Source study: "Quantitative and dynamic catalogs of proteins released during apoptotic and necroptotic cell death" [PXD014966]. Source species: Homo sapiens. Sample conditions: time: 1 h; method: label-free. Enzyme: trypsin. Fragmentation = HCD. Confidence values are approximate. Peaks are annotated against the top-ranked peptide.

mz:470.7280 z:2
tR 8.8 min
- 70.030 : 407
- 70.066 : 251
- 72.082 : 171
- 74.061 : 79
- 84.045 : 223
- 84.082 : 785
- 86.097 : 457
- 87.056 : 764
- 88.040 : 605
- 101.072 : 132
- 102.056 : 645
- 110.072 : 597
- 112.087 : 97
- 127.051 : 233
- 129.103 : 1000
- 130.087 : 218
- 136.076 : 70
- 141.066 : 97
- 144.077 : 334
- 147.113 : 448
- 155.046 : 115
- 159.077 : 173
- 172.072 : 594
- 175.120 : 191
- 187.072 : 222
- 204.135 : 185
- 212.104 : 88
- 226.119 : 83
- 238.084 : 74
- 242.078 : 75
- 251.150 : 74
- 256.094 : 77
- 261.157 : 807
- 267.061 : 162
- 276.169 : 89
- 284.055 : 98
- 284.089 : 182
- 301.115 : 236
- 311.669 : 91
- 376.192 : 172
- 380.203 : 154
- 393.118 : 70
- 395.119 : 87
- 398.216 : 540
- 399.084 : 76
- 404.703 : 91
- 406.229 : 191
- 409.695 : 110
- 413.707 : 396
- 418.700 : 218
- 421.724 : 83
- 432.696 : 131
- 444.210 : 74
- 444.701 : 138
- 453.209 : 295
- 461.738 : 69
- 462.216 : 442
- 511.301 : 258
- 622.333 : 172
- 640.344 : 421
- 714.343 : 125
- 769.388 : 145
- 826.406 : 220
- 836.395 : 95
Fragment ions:
84.045: Imm-E-18
84.082: Imm-K-17
86.097: Imm-L/I
87.056: a1
102.056: Imm-E
110.072: Imm-H
129.103: y1-18
130.087: y1-17
144.077: a2
147.113: y1
155.046: b2-17
159.077: int. GE-28
172.072: b2
187.072: int. GE
204.135: y2
251.150: int. LH
261.157: y3
284.089: b3-17
301.115: b3
311.669: y6-18(2+)
376.192: y7-18(2+)
380.203: y4-18
398.216: y4
404.703: y8-18(2+)
413.707: y8(2+)
462.216: precursor-17(2+)
511.301: y5
622.333: y6-18
640.344: y6
769.388: y7
826.406: y8
Matches:
1. NGEELHGGK [almost certain]
Mass error: +0.5 ppm
Bonds covered: 8 of 8
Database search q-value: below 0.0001
Source protein: Vacuolar protein sorting-associated protein 35 (VPS35, Q96QK1)
Location: 686-694
Organism: Homo sapiens
Measured neutral mass: 939.441 Da
Order not fixed by the main ion series: none